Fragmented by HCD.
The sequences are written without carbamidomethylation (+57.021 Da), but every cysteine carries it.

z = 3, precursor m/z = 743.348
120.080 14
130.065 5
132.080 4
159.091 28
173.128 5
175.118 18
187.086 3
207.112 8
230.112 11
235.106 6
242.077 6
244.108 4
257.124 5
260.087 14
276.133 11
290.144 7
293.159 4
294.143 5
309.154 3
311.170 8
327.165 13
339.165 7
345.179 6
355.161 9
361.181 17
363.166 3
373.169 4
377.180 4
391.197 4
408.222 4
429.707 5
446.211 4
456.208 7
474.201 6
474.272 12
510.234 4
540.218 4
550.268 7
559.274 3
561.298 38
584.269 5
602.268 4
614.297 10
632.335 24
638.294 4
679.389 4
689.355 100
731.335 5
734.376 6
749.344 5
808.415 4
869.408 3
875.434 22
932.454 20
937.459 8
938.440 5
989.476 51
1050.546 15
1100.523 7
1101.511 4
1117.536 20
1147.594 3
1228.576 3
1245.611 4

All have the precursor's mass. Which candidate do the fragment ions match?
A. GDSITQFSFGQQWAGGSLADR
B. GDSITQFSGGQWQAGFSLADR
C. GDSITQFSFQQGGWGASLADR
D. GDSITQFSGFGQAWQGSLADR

Answer: C

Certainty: secure
Annotated peaks:
| m/z | ion |
|---|---|
| 175.118 | y1 |
| 290.144 | y2 |
| 361.181 | y3 |
| 561.298 | y5 |
| 632.335 | y6 |
| 689.355 | y7 |
| 345.179 | y7++ |
| 875.434 | y8 |
| 932.454 | y9 |
| 989.476 | y10 |
| 1117.536 | y11 |
| 559.274 | y11++ |
| 260.087 | b3 |
| 373.169 | b4 |
| 749.344 | b7 |
| 429.707 | y8-NH3++ |
| 550.268 | y11-H2O++ |
| 1228.576 | y12-NH3 |
| 614.297 | y12-H2O++ |
| 869.408 | y16-NH3++ |
| 242.077 | b3-H2O |
| 355.161 | b4-H2O |
| 456.208 | b5-H2O |
| 584.269 | b6-H2O |
| 731.335 | b7-H2O |
| 207.112 | internal-FS-CO |
| 230.112 | internal-TQ |
| 235.106 | internal-FS |
| 244.108 | internal-GW |
| 257.124 | internal-QQ |
| 276.133 | internal-QF |
| 363.166 | internal-QFS |
| 377.180 | internal-TQF |
| 510.234 | internal-QFSF |
| 120.080 | imm(F) |
| 159.091 | imm(W) |